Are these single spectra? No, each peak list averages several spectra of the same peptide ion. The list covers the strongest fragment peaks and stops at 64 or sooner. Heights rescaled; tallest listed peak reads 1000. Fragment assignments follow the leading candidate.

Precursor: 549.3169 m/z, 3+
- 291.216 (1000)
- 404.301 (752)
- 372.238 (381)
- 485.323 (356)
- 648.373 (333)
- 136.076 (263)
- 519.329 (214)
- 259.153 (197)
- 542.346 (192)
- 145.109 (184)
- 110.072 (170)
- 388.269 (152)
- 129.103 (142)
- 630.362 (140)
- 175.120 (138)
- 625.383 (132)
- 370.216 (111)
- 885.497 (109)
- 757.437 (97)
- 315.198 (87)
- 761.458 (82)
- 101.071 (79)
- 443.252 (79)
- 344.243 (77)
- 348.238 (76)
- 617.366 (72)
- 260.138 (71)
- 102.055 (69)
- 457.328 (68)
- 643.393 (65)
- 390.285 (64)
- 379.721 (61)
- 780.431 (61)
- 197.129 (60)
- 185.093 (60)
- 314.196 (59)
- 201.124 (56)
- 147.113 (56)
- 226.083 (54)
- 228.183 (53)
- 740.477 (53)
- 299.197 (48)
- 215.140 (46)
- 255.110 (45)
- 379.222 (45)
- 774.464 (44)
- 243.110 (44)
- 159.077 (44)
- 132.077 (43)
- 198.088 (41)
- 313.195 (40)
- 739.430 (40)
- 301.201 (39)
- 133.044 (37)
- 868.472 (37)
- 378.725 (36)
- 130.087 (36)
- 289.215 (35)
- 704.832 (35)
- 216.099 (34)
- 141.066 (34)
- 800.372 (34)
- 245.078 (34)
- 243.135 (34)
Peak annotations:
291.216 → y1
404.301 → y2
372.238 → b2
485.323 → b3
648.373 → y4
519.329 → y3
259.153 → b1
542.346 → b4
145.109 → whole tag
630.362 → y4-H2O
625.383 → b5-H2O
885.497 → b7
757.437 → b6
761.458 → y5
101.071 → immonium Q
344.243 → a2
102.055 → immonium E
457.328 → a3
643.393 → b5
215.140 → int. IE-CO
243.110 → int. NQ
159.077 → int. GT
198.088 → int. TN-H2O
739.430 → b6-H2O
868.472 → b7-NH3
216.099 → int. TN
141.066 → int. GT-H2O
245.078 → int. ED
243.135 → int. IE
Interpretation: [iTRAQ4plex]-NILGTNQIEDIK[iTRAQ4plex]
Probability: 99%
PTMs: an iTRAQ 4-plex tag on the N-terminus and an iTRAQ 4-plex tag on K12 | Chemical formula: C66[13C]6H124N18[15N]2O23 | Calculated mass: 1644.9290 Da | Bonds covered: 11 of 11

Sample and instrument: The sample under study is from Plasmodium falciparum. For these spectra the fragmentation method was HCD.